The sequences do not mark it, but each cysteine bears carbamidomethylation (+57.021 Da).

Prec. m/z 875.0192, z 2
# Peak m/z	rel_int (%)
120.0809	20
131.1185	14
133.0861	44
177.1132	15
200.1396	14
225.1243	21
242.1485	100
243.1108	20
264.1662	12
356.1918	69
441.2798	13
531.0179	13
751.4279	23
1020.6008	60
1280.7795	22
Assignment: LQNIFLGLVNIIEEK(+6) (confidence 0.90)
Modifications: a heavy SILAC label on K15
Precursor mass error: +3.4 ppm
From protein: U2 snRNP-associated SURP motif-containing protein (U2surp, Q6NV83)
Residues: 671-685
Neutral mass: 1748.024 Da
Assignments:
b2	242.1485
b3	356.1918
y9	1020.6008
y6	751.4279
b2-NH3	225.1243
imm F	120.0809
y2-H2O	264.1662

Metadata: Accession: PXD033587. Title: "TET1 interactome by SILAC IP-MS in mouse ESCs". Derived from Mus musculus. FLAG immunoprecipitation, SDS elution, SDS-PAGE with 5-7 gel slices per lane, trypsin digestion; nano reverse-phase C18 LC, LTQ-Orbitrap Velos with CID; SILAC light versus heavy (Lys6 or Lys8/Arg10) label swap. Conditions of this sample: material: embryonic stem cells; silac mix: Tet1 FLAG IP (light) vs empty vector IP (heavy). The protease used was trypsin. Which instrument and fragmentation? LTQ Orbitrap Velos and HCD.